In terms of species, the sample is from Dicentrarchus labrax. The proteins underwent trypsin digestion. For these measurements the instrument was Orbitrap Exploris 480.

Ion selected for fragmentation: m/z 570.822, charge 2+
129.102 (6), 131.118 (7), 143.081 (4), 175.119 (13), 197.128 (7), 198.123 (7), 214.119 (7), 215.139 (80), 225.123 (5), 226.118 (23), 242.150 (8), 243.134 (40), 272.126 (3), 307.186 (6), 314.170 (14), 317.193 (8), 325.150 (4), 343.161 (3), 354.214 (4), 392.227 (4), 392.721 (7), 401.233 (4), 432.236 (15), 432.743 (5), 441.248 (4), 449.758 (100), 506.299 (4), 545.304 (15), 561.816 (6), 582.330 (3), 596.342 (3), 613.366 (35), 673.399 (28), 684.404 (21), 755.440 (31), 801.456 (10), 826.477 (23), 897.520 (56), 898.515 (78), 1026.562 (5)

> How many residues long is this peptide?
Peptide length = 10 residues.

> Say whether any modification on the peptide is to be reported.
No, there is none to report.

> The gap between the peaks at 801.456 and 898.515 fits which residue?
Delta = 97.059; match: proline (P) (residue mass 97.053).

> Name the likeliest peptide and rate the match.
EIPQKLDAAR [very strong, 99%]

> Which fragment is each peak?
* 175.119 = y1
* 317.193 = y3
* 545.304 = y5
* 673.399 = y6
* 801.456 = y7
* 401.233 = y7++
* 898.515 = y8
* 449.758 = y8++
* 506.299 = y9++
* 243.134 = b2
* 596.342 = b5
* 392.227 = y7-H2O++
* 392.721 = y7-NH3++
* 441.248 = y8-NH3++
* 225.123 = b2-H2O
* 215.139 = a2
* 561.816 = parent-H2O++
* 143.081 = int(AA)
* 198.123 = int(PQ-CO)
* 226.118 = int(PQ)
* 354.214 = int(PQK)

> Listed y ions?
y1, y3, y5, y6, y7, y8 and y9.

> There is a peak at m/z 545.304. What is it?
m/z 545.304: y5, the last 5 residues (LDAAR), charge 1+.

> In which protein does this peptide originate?
Vitellogenin domain-containing protein (apobb.1, A0A8C4GX89), residues 2311 to 2320.